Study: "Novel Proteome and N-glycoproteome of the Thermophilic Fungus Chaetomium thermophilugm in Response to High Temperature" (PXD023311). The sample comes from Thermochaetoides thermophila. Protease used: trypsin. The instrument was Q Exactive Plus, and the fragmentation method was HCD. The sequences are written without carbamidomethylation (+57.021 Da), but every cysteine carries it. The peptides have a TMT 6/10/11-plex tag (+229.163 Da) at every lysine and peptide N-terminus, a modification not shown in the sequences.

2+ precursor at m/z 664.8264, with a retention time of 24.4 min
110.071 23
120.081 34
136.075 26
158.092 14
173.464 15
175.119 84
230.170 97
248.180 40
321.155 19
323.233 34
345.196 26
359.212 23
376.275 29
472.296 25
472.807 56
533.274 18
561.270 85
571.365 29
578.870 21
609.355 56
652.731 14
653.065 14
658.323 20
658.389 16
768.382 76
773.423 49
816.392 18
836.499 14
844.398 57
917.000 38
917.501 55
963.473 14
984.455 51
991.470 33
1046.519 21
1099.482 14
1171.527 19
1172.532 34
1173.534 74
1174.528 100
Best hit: DSEPWFYR, probability 99%
Modifications: only the fixed ones
Monoisotopic mass: 1327.6400 Da
Precursor error: -1.3 ppm
Explained intensity: 44%
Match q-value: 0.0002
Source protein: Peptidase A1 domain-containing protein (CTHT_0050260, G0SBH2)
Residues: 392-399
Protein's organism: Chaetomium thermophilum
Order taken from the database: S2-E3
Fragment assignments:
y1: 175.119
y5: 768.382
y7: 984.455
b1: 345.196
b3: 561.270
b4: 658.323
b5: 844.398
b6: 991.470
y1-NH3: 158.092
y2-NH3: 321.155
a3: 533.274
a6: 963.473
imm. F: 120.081
imm. Y: 136.075
whole tag: 230.170